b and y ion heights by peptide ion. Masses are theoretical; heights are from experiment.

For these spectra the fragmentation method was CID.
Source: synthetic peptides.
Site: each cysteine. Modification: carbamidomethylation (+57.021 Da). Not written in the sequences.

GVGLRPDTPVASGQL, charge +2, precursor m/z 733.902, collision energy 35
214.119 1 b3
260.160 2 y2
317.182 4 y3
327.203 2 b4
348.195 1 b7^2
404.214 9 y4
447.246 1 b9^2
475.251 19 y5
483.304 22 b5
496.780 1 b10^2
532.298 5 b11^2
570.804 1 y11^2
574.320 1 y6
575.814 16 b12^2
580.357 1 b6
604.325 6 b13^2
627.346 1 y12^2
655.857 6 y13^2
668.354 100 b14^2
671.372 27 y7
695.383 9 b7
705.391 1 y14^2
772.420 6 y8
796.431 34 b8
887.447 1 y9
893.484 1 b9
984.500 20 y10
992.552 60 b10
1063.589 49 b11
1140.601 5 y11
1150.621 19 b12
1207.643 11 b13
1253.685 1 y12
1310.706 1 y13
1335.702 1 b14

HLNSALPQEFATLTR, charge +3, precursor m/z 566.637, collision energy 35
175.119 2 y1
183.100 1 b3^2
195.129 1 y3^2
251.150 1 b2
262.135 1 b5^2
276.167 17 y2
281.171 1 y5^2
318.677 3 b6^2
365.193 1 b3
367.203 2 b7^2
389.251 12 y3
419.227 1 y7^2
431.233 7 b8^2
452.225 2 b4
483.256 1 y8^2
490.298 25 y4
495.754 29 b9^2
523.262 48 b5
531.783 81 y9^2
561.336 26 y5
569.288 1 b10^2
588.325 4 y10^2
604.807 42 b11^2
623.843 1 y11^2
636.346 100 b6
655.330 22 b12^2
667.359 1 y12^2
708.404 19 y6
711.872 21 b13^2
724.381 1 y13^2
762.396 16 b14^2
780.923 1 y14^2
837.446 10 y7
861.458 4 b8
965.505 2 y8
990.500 5 b9
1062.558 4 y9
1137.569 1 b10
1175.642 1 y10
1208.606 1 b11
1309.654 1 b12

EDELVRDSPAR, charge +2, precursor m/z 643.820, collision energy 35
245.077 1 b2
246.156 1 y2
273.138 1 y5^2
343.209 3 y3
351.188 1 y6^2
374.119 1 b3
400.722 3 y7^2
430.241 49 y4
457.264 16 y8^2
487.203 1 b4
521.786 100 y9^2
545.268 6 y5
579.299 13 y10^2
586.272 2 b5
701.369 1 y6
742.373 3 b6
800.437 1 y7
857.400 43 b7
913.521 1 y8
944.432 3 b8
1041.485 1 b9
1042.564 1 y9
1112.522 8 b10
1157.591 1 y10